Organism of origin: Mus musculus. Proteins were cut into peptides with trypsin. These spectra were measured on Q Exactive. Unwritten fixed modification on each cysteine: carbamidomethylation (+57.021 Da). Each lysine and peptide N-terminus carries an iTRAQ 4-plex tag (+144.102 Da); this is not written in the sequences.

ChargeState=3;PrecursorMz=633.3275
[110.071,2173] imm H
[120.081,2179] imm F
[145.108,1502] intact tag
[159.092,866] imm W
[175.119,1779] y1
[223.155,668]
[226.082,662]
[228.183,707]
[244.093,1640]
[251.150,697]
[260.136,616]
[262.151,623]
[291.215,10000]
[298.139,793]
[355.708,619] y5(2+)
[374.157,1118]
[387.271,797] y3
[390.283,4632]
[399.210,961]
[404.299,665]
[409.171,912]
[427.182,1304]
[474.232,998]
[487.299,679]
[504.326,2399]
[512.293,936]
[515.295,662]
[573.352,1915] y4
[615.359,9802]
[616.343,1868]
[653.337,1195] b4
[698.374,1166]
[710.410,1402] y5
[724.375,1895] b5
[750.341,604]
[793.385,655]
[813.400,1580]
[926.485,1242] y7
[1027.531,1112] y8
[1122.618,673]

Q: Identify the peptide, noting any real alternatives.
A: HLEEAFTSEHWLVR
Confidence: 0.99